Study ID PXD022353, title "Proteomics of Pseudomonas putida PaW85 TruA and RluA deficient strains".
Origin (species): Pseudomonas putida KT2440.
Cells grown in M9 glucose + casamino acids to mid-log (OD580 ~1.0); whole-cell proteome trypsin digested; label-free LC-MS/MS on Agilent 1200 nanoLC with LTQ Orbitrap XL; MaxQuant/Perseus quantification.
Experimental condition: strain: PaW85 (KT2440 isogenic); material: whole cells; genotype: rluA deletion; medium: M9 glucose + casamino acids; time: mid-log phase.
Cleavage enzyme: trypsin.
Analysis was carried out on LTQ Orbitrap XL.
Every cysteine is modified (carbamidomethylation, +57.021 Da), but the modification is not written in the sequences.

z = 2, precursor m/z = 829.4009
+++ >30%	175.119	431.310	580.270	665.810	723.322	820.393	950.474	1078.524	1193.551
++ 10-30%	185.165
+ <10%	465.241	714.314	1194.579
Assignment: VIDHDGAGSMEDKKR
Confidence: 99%
Other candidates: none
PTMs: none
Elemental formula: C67H112N22O25S
Mass error: -1.0 ppm
Intensity explained: 99%
Bonds covered: 7 of 14
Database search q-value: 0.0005
Order taken from the database: V1-I2, G6-A7, G8-D12
Peak identities: 175.119 = y1, 431.310 = y3, 950.474 = y8, 1078.524 = y10, 1193.551 = y11, 665.810 = y12²⁺, 723.322 = y13²⁺, 465.241 = b4, 580.270 = b5, 714.314 = y13-H2O²⁺, 185.165 = a2, 820.393 = prec-H2O²⁺